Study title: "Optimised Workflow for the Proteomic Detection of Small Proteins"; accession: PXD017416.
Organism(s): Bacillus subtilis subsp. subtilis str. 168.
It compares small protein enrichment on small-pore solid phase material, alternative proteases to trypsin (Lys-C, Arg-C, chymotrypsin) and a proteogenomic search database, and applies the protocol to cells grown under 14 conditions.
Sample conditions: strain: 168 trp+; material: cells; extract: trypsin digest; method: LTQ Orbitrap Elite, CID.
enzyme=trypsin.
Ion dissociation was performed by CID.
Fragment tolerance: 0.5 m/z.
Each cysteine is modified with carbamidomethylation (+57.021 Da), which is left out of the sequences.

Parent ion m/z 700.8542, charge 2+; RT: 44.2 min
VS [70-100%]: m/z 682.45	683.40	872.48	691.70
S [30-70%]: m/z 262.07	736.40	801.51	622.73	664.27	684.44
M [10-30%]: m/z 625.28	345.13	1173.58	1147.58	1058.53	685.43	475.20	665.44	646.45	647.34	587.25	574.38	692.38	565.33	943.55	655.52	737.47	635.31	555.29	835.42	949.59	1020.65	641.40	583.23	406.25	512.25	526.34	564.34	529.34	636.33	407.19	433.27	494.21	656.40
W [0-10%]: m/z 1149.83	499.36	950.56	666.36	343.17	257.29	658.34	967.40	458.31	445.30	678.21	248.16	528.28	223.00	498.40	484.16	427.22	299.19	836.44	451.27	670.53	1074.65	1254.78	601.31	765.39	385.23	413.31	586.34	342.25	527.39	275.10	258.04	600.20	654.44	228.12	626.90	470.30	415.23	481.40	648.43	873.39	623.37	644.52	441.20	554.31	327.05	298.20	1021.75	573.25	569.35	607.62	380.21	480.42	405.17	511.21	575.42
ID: LNDN(+0.98)AAVQEAVQK (0.99)
PTMs: deamidation on N4 | Monoisotopic mass: 1399.6943 Da | Error: -0.3 ppm | Bond coverage: 9 of 12 | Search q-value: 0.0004 | Protein: Foldase protein PrsA (prsA, P24327) | Precursor neutral mass: 1399.694 Da
Peaks accounted for:
- 872.48: y8
- 691.70: precursor-18^2
- 801.51: y7
- 1173.58: y11
- 1058.53: y10
- 574.38: y5
- 943.55: y9
- 583.23: b6-17
- 512.25: b5-17
- 529.34: b5
- 343.17: b3
- 458.31: b4
- 445.30: y4
- 427.22: y4-18
- 275.10: y2
- 600.20: b6
- 228.12: b2
- 873.39: y8+i
- 644.52: y12^2
- 441.20: b4-17
- 511.21: b5-18
- 575.42: y5+i